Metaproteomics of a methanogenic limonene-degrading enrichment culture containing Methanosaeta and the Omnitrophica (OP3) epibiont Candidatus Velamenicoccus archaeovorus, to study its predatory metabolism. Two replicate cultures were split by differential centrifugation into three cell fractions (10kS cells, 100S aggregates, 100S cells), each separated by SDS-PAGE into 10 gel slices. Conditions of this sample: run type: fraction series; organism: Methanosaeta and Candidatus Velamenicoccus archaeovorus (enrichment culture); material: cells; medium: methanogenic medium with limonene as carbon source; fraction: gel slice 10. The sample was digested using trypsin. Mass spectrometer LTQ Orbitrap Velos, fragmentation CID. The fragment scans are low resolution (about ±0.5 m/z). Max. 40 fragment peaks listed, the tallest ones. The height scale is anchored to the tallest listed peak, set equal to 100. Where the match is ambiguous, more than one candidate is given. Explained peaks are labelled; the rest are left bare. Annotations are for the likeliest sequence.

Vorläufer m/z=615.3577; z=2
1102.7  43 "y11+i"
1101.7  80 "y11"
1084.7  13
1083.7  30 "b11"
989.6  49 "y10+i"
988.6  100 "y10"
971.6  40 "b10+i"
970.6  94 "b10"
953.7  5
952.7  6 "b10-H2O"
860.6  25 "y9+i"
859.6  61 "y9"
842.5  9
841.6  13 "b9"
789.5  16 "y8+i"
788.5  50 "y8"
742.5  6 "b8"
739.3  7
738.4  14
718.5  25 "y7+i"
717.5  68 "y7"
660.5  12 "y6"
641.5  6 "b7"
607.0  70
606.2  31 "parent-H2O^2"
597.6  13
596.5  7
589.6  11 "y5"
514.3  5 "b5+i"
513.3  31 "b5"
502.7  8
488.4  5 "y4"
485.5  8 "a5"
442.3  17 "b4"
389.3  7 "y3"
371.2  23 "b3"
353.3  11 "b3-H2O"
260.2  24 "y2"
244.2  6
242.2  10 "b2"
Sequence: KLEAAGATVELK
Confidence: 0.99
Also possible: none close
Precursor error: -1.5 ppm | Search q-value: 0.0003 | Neutral mass: 1228.701 Da | Order taken from the database: none